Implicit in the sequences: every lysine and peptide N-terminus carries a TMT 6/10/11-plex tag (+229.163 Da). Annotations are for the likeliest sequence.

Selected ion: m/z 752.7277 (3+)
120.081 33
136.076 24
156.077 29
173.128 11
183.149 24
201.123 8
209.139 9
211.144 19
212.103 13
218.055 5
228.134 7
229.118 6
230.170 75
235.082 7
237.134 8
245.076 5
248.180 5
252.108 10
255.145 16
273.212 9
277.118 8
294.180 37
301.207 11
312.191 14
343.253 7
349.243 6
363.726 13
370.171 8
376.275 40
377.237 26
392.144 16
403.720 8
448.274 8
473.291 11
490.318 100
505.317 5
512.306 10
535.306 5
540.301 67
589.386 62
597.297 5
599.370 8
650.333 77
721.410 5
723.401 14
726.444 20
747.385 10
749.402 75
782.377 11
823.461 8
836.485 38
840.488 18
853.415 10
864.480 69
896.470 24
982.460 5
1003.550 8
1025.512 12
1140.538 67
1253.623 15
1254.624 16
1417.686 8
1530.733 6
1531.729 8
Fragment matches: 376.275 -> y1 +K; 490.318 -> y2 +N; 589.386 -> y3 +V; 726.444 -> y4 +H; 363.726 -> y4²⁺; 840.488 -> y5 +N; 1003.550 -> y6 +Y; 301.207 -> b1 +A; 448.274 -> b2 +F; 535.306 -> b3 +S; 650.333 -> b4 +D; 749.402 -> b5 +V; 896.470 -> b6 +F; 1025.512 -> b7 +E; 1140.538 -> b8 +D; 1253.623 -> b9 +L; 1530.733 -> b11 +YN; 473.291 -> y2-NH3; 823.461 -> y5-NH3; 273.212 -> a1; 721.410 -> a5; 201.123 -> internal DL-CO; 209.139 -> internal HV-CO; 229.118 -> internal DL; 237.134 -> internal HV; 245.076 -> internal ED; 252.108 -> internal NH; 277.118 -> internal FE; 392.144 -> internal FED; 120.081 -> imm. F; 136.076 -> imm. Y; 230.170 -> intact tag; 1254.624 -> b9 13C; 1531.729 -> b11 13C
Matches:
1. AFSDVFEDLYNHVNK [near certain]
Formula: C98[13C]8H156N22[15N]2O30; Theoretical neutral mass: 2255.1628 Da; Precursor mass error: -0.7 ppm; Explained intensity: 62%; Bonds covered: 14 of 14; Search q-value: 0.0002; Protein: Ribonucleoside-diphosphate reductase large subunit (RnrL, P48591); Position in protein: 104-118; Organism: Drosophila melanogaster; Precursor neutral mass: 2255.161 Da; Order not shown by the fragments: none

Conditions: The sample originates from Drosophila melanogaster. Conditions of this sample: run type: fraction series; strain: w1118; material: thorax (skeletal muscle), male; mixed conditions: age 1 week and 8 weeks; fraction: 1. Proteolysis was carried out with trypsin. Peptides were fragmented with HCD and the spectra were recorded on Orbitrap Fusion.